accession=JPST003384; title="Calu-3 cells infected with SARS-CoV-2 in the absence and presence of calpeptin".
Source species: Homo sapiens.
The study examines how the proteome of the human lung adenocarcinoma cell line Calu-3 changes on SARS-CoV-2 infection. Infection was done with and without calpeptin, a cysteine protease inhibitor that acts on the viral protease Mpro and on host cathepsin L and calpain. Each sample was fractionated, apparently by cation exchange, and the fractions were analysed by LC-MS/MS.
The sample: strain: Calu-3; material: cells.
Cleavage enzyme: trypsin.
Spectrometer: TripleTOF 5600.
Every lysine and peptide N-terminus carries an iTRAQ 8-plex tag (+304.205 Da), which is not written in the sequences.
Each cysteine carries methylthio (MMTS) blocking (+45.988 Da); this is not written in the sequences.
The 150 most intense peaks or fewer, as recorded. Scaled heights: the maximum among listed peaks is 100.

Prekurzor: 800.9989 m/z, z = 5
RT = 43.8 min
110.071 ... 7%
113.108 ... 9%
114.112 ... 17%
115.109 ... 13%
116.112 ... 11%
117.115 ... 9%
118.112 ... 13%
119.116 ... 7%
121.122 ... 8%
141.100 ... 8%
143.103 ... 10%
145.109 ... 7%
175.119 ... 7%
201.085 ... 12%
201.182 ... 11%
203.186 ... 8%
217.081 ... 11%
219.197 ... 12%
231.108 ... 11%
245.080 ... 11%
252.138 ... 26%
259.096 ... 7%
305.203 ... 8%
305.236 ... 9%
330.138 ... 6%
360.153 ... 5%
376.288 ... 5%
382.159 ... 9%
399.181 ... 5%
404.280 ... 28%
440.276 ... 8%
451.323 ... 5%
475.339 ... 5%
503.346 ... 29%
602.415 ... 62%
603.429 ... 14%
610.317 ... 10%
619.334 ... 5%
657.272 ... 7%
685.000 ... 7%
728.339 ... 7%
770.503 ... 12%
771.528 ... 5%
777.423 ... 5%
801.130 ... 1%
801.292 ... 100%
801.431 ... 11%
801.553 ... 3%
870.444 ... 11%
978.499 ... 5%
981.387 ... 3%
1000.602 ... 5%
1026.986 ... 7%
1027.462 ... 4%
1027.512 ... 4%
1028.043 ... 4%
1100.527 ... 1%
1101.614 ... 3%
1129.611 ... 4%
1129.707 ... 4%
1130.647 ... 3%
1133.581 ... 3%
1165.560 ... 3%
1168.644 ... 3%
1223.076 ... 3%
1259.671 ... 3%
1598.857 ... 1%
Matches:
- VVVPATEEEAEVDEFPTDGEMSAQEEDRRK (confidence 90%)
Calculated mass: 3999.9469 Da
Mass error: +2.8 ppm
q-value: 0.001
Organism: Homo sapiens
Order not shown by the fragments: P4-A5, T6-E7, E8-E14, P16-D18, G19-R29
Fragment assignments:
ion	m/z
reporter ion	113.11
reporter ion	114.11
reporter ion	115.11
reporter ion	116.11
reporter ion	117.12
reporter ion	118.11
reporter ion	119.12
reporter ion	121.12
a1	376.29
b1	404.28
y1	451.32
b2	503.35
b3	602.42
internal-PATEEE	657.27
y15(3+)	685.00
b5	770.50
y12(2+)	870.44
b7	1000.60
y15(2+)	1026.99
y16(2+)	1100.53